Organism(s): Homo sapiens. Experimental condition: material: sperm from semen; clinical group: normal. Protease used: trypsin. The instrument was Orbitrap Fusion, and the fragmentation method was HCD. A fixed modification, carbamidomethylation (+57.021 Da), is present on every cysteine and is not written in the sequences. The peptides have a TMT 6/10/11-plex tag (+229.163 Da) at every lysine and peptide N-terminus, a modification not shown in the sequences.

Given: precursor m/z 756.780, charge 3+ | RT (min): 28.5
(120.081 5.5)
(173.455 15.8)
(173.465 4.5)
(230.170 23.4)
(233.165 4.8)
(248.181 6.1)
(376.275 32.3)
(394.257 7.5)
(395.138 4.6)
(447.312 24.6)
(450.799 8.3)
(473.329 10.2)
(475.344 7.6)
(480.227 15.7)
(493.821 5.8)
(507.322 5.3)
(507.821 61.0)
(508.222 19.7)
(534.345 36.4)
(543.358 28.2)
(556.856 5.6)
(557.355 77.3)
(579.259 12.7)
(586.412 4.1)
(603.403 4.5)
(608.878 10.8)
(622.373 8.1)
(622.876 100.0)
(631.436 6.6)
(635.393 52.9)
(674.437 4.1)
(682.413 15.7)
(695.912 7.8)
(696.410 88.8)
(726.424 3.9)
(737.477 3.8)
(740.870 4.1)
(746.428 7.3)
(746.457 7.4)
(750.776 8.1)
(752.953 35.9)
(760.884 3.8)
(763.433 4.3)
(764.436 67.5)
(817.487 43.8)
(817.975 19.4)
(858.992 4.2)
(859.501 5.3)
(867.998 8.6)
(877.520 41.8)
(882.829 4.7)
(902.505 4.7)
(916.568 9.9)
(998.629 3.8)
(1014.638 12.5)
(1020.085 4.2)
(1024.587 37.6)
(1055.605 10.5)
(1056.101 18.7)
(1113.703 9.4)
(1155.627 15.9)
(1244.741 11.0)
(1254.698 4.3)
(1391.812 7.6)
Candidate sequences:
* AKELNVMFIETSAK, probability 0.99
Explained intensity: 70%
Cleavages seen: 11 of 13
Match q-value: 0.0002
Protein's organism: Homo sapiens
Precursor neutral mass: 2267.318 Da
Order taken from the database: A1-E3
Annotated peaks: 120.081 imm. F, 230.170 cleaved tag, 376.275 y1, 394.257 b3²⁺, 447.312 y2, 450.799 b4²⁺, 507.821 b5²⁺, 534.345 y3, 557.355 b6²⁺, 622.876 b7²⁺, 635.393 y4, 696.410 b8²⁺, 746.428 y5-H2O, 750.776 precursor-H2O³⁺, 752.953 b9²⁺, 764.436 y5, 858.992 b11-H2O²⁺, 859.501 y6-H2O, 867.998 b11²⁺, 877.520 y6, 902.505 b12-H2O²⁺, 1014.638 b5, 1024.587 y7, 1113.703 b6, 1155.627 y8, 1244.741 b7, 1254.698 y9, 1391.812 b8